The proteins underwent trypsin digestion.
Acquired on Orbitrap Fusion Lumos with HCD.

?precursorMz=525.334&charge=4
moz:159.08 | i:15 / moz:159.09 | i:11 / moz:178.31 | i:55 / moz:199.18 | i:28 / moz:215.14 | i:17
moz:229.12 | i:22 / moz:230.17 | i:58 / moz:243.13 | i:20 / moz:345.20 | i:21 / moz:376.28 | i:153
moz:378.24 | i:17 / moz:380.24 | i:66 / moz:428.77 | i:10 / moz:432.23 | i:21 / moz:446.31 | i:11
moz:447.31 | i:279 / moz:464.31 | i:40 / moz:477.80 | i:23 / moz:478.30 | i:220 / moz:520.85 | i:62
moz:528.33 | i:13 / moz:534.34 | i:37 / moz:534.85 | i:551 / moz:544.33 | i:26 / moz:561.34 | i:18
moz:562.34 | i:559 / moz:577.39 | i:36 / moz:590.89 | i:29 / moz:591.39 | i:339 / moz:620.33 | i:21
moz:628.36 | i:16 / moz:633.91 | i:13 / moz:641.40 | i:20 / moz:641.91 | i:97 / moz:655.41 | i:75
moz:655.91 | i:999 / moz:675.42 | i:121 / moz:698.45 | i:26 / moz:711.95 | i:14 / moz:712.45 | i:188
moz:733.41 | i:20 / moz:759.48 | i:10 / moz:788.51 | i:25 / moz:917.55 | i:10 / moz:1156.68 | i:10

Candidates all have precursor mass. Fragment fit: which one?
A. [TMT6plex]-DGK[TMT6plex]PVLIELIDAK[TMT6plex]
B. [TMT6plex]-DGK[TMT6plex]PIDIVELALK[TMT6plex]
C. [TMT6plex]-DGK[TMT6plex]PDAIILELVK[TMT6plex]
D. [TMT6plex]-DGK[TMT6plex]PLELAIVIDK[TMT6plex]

[TMT6plex]-DGK[TMT6plex]PVLIELIDAK[TMT6plex], candidate A. Count of matched b and y ions: 15 for A, 5 for B, 5 for C and 5 for D.

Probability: 0.99
Assigned peaks: 655.91 is b8^2+; 562.34 is y3; 534.85 is b6^2+; 591.39 is b7^2+; 447.31 is y2; 478.30 is b5^2+; 712.45 is b9^2+; 376.28 is y1; 675.42 is y4; 380.24 is b3^2+; 230.17 is whole tag; 544.33 is y3-H2O; 788.51 is y5; 229.12 is int. ID; 345.20 is b1; 243.13 is int. IE; 215.14 is int. IE-CO; 917.55 is y6; 428.77 is b4^2+; 759.48 is b3